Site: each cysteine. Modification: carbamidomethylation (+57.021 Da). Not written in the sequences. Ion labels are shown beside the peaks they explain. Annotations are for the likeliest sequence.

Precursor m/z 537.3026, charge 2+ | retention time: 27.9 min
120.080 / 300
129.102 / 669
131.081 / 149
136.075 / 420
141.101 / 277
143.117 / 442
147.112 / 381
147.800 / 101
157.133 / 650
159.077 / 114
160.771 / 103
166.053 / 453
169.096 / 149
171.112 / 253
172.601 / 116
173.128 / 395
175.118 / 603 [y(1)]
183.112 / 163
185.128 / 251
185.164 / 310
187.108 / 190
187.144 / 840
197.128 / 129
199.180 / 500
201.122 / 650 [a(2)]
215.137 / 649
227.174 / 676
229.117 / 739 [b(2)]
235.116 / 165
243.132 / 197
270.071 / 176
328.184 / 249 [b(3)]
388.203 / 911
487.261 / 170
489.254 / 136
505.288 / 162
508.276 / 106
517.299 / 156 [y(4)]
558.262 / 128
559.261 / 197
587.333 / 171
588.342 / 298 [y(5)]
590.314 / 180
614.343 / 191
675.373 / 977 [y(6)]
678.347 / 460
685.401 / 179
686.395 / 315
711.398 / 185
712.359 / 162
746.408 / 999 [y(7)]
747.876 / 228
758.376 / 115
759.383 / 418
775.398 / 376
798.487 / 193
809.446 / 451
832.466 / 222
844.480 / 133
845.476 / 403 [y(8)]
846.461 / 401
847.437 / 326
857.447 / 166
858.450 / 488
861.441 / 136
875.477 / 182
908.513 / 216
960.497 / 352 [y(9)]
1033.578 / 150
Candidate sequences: {"LDVASAQTLR": "almost certain, 99%"}
PTMs: none
Error: +2.8 ppm
Bond coverage: 7 of 9
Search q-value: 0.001
From protein: RNA polymerase I associated factor, A49-like protein (rpoa-49, Q95X83)
Residues: 399-408
Taxon: Caenorhabditis elegans
Residues whose order the peaks leave open: Q7-L9

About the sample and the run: The sample analysed here came from Caenorhabditis elegans. Conditions of this sample: material: embryos; treatment: heat stress (26 °C); extract: GFP-Trap immunoprecipitation. Proteins were cut into peptides with trypsin. Spectra were recorded on Orbitrap Exploris 480 using HCD fragmentation.